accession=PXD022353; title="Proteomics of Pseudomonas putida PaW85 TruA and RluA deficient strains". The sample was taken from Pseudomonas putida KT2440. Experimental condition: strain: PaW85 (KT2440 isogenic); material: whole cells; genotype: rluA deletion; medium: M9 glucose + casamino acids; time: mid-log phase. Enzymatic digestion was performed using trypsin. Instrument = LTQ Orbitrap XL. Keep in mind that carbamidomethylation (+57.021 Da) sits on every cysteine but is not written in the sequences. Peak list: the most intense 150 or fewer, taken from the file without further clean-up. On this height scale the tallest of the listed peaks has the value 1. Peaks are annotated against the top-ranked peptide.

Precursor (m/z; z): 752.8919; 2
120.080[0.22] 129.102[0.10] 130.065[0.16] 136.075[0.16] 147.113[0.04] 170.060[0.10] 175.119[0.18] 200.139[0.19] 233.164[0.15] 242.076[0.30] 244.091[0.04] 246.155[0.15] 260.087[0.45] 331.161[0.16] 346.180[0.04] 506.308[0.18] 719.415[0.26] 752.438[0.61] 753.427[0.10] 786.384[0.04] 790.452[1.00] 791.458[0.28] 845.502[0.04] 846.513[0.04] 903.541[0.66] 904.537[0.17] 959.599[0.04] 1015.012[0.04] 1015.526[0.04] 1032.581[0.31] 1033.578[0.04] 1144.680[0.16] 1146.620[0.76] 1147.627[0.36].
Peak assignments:
120.080	imm(F)
175.119	y1
242.076	b3-18
244.091	internal-NE
246.155	y2
260.087	b3
506.308	y4
719.415	y6
790.452	y7
791.458	y7 M+1
903.541	y8
904.537	y8 M+1
1032.581	y9
1033.578	y9 M+1
1146.620	y10
1147.627	y10 M+1
Proposed peptide: GSDVNEIANVFLAR
Confidence: 99%
Mods: none
Precursor mass error: +0.7 ppm
Bond coverage: 9 of 13
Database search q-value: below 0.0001
Source protein: Alginate biosynthesis transcriptional regulatory protein AlgB (PP_4696, Q88DX2)
Location: 327-340
Precursor neutral mass: 1503.769 Da